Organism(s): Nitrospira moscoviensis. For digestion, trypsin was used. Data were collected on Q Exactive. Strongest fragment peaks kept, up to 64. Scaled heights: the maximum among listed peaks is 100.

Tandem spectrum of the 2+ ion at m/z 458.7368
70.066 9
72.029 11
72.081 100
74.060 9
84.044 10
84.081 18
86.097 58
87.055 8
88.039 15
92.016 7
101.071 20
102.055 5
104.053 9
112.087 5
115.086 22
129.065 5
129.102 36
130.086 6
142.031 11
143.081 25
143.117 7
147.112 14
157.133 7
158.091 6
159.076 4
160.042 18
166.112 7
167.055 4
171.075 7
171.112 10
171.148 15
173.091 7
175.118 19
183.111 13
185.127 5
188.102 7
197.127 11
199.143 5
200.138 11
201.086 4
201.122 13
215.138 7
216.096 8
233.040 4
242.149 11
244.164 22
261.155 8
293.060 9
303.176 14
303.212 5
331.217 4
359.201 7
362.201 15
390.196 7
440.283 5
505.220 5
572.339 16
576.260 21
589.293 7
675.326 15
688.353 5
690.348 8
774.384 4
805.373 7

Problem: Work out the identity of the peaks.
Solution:
ion	m/z
y1 +K	147.112
y3 +NE	390.196
y4 +D	505.220
y5 +A	576.260
y6 +V	675.326
b2 +AA	143.081
b3 +V	242.149
y1-H2O	129.102
y1-NH3	130.086
a2	115.086
imm(V)	72.081
imm(E-H2O)	84.044
imm(K-NH3)	84.081
imm(N)	87.055
imm(D)	88.039
imm(E)	102.055

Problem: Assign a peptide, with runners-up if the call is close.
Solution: AAVVADNEK
Confidence: high

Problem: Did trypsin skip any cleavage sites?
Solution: None.

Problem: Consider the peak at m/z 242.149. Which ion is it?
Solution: The peak at m/z 242.149 is the ion b3, which here means the first 3 residues (AAV), charge 1+.